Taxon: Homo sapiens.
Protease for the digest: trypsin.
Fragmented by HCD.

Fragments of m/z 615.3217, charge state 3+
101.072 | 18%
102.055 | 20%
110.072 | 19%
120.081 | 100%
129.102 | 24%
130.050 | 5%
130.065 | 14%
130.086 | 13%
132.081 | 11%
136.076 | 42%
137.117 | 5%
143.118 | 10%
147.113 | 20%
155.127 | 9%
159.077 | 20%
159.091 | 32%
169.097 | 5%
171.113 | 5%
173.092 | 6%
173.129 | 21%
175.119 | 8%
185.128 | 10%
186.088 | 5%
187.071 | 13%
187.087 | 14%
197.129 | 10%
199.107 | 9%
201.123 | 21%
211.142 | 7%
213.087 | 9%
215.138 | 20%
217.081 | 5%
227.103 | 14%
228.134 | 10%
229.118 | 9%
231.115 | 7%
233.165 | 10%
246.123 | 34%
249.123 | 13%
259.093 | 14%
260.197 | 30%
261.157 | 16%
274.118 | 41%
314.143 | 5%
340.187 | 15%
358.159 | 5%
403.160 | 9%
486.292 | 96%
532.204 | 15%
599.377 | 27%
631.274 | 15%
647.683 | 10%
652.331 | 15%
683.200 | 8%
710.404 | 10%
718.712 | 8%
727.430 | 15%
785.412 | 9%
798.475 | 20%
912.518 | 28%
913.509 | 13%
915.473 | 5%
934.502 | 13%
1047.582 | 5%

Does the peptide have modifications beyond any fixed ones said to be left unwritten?
No.

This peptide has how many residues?
It contains 16 residues.

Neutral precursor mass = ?
Taking the proton mass 1.00728 off the m/z and then multiplying by 3 gives 1842.943 Da.

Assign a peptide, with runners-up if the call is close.
SWEEVSTLNAQIPELK
Est. probability: 99%

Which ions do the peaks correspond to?
imm. Q at 101.072 | imm. E at 102.055 | y1-H2O at 129.102 | y1-NH3 at 130.086 | y1 at 147.113 | imm. W at 159.091 | a2 at 246.123 | y2 at 260.197 | b2 at 274.118 | internal IPE at 340.187 | internal EEV at 358.159 | b3 at 403.160 | y4 at 486.292 | b4 at 532.204 | y5 at 599.377 | b5 at 631.274 | y6-NH3 at 710.404 | y6 at 727.430 | y7 at 798.475 | y8 at 912.518

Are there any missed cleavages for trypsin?
Missed cleavages: none.